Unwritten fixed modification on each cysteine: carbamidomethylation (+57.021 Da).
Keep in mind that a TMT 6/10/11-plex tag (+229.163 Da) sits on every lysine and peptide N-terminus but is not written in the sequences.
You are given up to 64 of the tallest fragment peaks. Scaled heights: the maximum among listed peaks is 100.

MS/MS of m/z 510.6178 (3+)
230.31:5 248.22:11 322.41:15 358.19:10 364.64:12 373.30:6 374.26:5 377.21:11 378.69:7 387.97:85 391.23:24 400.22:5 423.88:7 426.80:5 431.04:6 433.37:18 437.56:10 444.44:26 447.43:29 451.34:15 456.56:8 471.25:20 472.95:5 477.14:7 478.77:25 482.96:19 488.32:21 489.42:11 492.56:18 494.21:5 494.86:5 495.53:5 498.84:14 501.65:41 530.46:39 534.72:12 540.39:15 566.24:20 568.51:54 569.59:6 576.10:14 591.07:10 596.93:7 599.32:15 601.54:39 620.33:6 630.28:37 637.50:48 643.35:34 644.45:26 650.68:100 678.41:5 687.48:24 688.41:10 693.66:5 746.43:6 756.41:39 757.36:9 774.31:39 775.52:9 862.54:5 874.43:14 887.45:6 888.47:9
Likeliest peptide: YHIIHADIYR
Confidence: 99%
Molecular formula: C69[13C]4H109N18[15N]O17; Calculated monoisotopic mass: 1528.8353 Da; Cleavages seen: 8 of 9; Protein match: Methionine--tRNA ligase, cytoplasmic (MARS1, P56192); Residues: 336-345; Taxon: Homo sapiens; Precursor neutral mass: 1528.832 Da; Order not shown by the fragments: Y1-H2
Explained peaks:
- b3^2 or b6^3, 322.41
- y6^2, 387.97
- y7^2, 444.44
- b5^2, 447.43
- y3, 451.34
- b6^2, 482.96
- b2, 530.46
- b7^2, 540.39
- y4, 566.24
- b8^2, 596.93
- y5-NH3, 620.33
- y5, 637.50
- b3, 643.35
- b9^2, 678.41
- b4, 756.41
- b4+i, 757.36
- y6, 774.31
- y7, 887.45

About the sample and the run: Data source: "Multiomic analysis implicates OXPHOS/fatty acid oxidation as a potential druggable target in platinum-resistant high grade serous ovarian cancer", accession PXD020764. Organism: Homo sapiens. Conditions of this sample: material: cells; health: high grade serous ovarian cancer; extract: acetyl-lysine peptide enrichment (acetylome); multiplexed conditions: cell line pairs (platinum-sensitive and resistant), carboplatin 8 h, 24 h or vehicle, plus bridge channel. Proteolysis was carried out with trypsin. These are CID spectra acquired on Orbitrap Fusion. MS2 resolution: low (0.5 m/z tolerance).